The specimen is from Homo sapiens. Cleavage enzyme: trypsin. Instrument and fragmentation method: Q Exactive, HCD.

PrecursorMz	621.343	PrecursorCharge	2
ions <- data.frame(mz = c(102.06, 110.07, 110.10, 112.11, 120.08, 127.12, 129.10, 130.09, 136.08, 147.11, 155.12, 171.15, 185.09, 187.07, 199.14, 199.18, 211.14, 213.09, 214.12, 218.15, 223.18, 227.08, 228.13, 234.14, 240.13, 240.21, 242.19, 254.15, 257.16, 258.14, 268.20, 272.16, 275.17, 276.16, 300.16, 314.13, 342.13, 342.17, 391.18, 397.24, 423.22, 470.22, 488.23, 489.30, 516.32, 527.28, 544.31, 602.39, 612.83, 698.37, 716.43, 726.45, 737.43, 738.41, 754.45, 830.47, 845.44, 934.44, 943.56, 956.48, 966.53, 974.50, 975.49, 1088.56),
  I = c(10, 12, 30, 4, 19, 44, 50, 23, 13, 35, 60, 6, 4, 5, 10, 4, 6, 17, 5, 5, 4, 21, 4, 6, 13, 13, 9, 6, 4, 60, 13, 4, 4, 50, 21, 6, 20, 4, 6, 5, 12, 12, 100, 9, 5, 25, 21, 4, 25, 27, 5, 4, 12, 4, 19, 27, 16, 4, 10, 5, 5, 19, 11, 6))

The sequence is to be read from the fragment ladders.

The precursor at m/z 621.343 with charge 2+ has a neutral mass of 1240.671 Da.

y ions: C-terminus first, starting mass water plus a proton (19.018):
y1 147.11: +128.09 = K
y2 276.16: +129.05 = E
y3 391.18: +115.02 = D
y4 488.23: +97.05 = P
y6 698.37: +210.14 = a gap that fits L/I + P (order open)
y7 845.44: +147.07 = F
Last y -> MH+ (whole peptide): 396.24 = residues left unassigned

Stepping through the b ions from the N-terminus, beginning from a proton (1.007):
b1 155.12: +154.11 = K with the terminal +26.02
b2 268.20: +113.08 = L/I
b3 397.24: +129.04 = E
b4 544.31: +147.07 = F
b6 754.45: +210.14 = a gap that fits L/I + P (order open)
b8 966.53: +212.08 = a gap that fits D + P (order open)
The last b ion falls 257.14 short of MH+ minus water, which corresponds to a gap that fits E + K, or R + T (order open)

Partial sequence: [Delta:H(2)C(2)]-KLEF[gap 210.14]PDEK. Each L may be isoleucine.

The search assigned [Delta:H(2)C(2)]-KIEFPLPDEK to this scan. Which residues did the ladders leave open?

210.14: PL, 210.137 by calculation
The whole peptide comes to 1240.670 Da, against 1240.671 measured.

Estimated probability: 0.85
Fragment annotation: 102.06 -> imm(E), 120.08 -> imm(F), 127.12 -> a1, 129.10 -> y1-18, 130.09 -> y1-17, 147.11 -> y1, 155.12 -> b1, 185.09 -> internal PD-28, 211.14 -> internal PL, 213.09 -> internal PD, 240.21 -> a2, 258.14 -> y2-18, 268.20 -> b2, 276.16 -> y2, 342.13 -> internal PDE, 391.18 -> y3, 397.24 -> b3, 423.22 -> y7^2, 470.22 -> y4-18, 488.23 -> y4, 516.32 -> a4, 527.28 -> b4-17, 544.31 -> b4, 612.83 -> precursor-17^2, 698.37 -> y6, 726.45 -> a6, 737.43 -> b6-17, 754.45 -> b6, 845.44 -> y7, 956.48 -> y8-18, 966.53 -> b8